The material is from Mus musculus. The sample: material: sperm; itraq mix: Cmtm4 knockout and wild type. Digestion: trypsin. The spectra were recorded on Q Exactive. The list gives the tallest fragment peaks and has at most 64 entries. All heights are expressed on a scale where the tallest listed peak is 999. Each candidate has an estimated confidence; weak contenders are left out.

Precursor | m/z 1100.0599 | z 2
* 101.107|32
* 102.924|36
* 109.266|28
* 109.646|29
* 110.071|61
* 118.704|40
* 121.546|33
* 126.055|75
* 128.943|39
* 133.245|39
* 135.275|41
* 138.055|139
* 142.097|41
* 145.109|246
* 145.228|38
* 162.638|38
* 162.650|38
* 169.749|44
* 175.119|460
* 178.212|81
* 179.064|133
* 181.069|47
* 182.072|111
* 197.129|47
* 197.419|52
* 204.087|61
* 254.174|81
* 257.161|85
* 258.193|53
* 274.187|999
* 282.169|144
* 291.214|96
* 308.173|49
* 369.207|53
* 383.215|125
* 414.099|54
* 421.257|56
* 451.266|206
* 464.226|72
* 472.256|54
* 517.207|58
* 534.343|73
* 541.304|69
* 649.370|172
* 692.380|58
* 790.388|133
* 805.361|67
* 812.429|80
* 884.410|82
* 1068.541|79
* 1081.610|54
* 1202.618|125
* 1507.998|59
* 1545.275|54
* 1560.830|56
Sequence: (itraq4)-HTWSNNLAVLEC(cam)LQDVR
Probability: 99%
Mods: an iTRAQ 4-plex tag on the N-terminus and carbamidomethylation on C12
Formula: C92[13C]3H151N28[15N]O29S
Calculated mass: 2198.1024 Da
Precursor mass error: +1.3 ppm
Cleavages seen: 8 of 16
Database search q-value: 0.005
Protein match: Golgi apparatus protein 1 (Glg1, Q61543)
Position in protein: 125-141
Measured neutral mass: 2198.105 Da
Order not shown by the fragments: W3-N6, V9-E11, C12-D15
Peak labels: 274.187 = y2; 175.119 = y1; 145.109 = cleaved tag; 282.169 = b1; 790.388 = y6; 1202.618 = y10; 383.215 = b2; 257.161 = y2-NH3; 884.410 = b6; 254.174 = a1; 1068.541 = b8; 541.304 = a3; 110.071 = immonium H; 517.207 = int C(cam)LQD